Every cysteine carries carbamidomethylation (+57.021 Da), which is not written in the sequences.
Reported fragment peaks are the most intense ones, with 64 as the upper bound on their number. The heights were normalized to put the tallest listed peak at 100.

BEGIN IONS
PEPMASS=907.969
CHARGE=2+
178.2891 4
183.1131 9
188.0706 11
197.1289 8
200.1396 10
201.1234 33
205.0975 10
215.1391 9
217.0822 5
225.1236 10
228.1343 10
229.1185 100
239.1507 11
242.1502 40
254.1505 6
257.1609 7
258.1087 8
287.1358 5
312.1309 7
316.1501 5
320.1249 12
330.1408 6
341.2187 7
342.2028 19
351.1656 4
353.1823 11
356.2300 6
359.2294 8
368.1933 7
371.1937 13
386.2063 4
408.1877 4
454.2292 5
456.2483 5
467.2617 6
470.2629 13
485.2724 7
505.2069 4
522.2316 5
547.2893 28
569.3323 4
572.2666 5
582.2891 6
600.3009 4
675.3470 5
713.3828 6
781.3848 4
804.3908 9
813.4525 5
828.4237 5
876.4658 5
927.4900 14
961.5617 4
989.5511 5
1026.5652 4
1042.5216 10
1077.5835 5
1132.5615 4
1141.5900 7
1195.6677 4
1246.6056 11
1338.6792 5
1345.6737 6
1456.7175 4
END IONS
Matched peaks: y(1) +W at 205.0975, y(2) +D at 320.1249, y(4) +KV at 547.2893, y(5) +Q at 675.3470, y(6) +E at 804.3908, y(10) at 1132.5615, y(11) +N at 1246.6056, y(12) +V at 1345.6737, b(2) +VE at 229.1185, b(3) +I at 342.2028, b(4) +Q at 470.2629, b(5) +V at 569.3323, y(13)-NH3 at 1456.7175, a(2) at 201.1234, internal-TI-H2O at 197.1289, internal-QV-CO at 200.1396, internal-TI at 215.1391, internal-QV at 228.1343, internal-IQ at 242.1502, internal-QK at 257.1609, internal-EQ at 258.1087, internal-NGGT at 330.1408, internal-IQV at 341.2187, internal-EIQ-H2O at 353.1823, internal-QKV at 356.2300, internal-EQK-H2O at 368.1933, internal-EIQ at 371.1937, internal-EQK at 386.2063, internal-EQKV at 485.2724
Best match: VEIQVNGGTIEQKVDW, confident
Mods: none; Monoisotopic mass: 1813.9210 Da; Explained intensity: 66%; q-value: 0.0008

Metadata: Sample: Caenorhabditis elegans. For digestion, chymotrypsin was used.